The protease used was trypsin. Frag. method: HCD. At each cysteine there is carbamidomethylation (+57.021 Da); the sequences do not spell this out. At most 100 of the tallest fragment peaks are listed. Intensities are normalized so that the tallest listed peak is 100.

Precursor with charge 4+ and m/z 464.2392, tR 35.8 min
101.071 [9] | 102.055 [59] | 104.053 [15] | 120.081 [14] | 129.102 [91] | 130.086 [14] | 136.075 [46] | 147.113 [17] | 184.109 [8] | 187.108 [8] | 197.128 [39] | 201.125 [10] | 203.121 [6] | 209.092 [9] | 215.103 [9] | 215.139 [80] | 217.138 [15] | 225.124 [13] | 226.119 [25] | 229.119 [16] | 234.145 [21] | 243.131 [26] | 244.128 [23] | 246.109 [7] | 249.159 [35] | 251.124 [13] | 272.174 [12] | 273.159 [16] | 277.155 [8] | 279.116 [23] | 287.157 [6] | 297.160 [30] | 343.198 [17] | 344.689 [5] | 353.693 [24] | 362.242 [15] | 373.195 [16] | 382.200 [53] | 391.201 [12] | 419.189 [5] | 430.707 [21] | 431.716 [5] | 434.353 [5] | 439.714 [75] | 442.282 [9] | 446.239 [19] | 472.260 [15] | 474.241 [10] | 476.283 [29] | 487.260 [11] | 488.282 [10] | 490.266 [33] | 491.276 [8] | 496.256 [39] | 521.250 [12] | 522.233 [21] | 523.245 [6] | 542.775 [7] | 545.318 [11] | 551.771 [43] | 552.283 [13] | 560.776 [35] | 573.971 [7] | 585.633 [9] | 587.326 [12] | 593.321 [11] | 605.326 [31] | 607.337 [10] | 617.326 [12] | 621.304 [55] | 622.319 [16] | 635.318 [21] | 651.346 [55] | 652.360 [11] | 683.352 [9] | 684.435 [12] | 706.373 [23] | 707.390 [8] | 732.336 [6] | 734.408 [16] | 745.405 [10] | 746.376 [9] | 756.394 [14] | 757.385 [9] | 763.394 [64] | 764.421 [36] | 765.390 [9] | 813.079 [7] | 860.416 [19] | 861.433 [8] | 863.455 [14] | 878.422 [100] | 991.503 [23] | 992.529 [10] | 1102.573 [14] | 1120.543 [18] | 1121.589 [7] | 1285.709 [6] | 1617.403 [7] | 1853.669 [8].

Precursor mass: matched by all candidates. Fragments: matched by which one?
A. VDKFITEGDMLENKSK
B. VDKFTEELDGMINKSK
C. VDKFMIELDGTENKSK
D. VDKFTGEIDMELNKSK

It's C: VDKFMIELDGTENKSK. The b and y ion matches total 9 for A, 9 for B, 19 for C and 9 for D.

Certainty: 99%
Peak identities: 147.113 y1, 234.145 y2, 362.242 y3, 476.283 y4, 605.326 y5, 706.373 y6, 353.693 y6(2+), 763.394 y7, 382.200 y7(2+), 878.422 y8, 439.714 y8(2+), 991.503 y9, 496.256 y9(2+), 1120.543 y10, 560.776 y10(2+), 215.103 b2, 343.198 b3, 490.266 b4, 621.304 b5, 129.102 y1-H2O, 130.086 y1-NH3, 344.689 y6-H2O(2+), 373.195 y7-H2O(2+), 860.416 y8-H2O, 430.707 y8-H2O(2+), 551.771 y10-H2O(2+), 472.260 b4-H2O, 187.108 a2, 201.125 internal LD-CO, 229.119 internal LD, 244.128 internal DK, 251.124 internal FM-CO, 279.116 internal FM, 391.201 internal DKF, 487.260 internal MIEL, 102.055 immonium E, 104.053 immonium M, 120.081 immonium F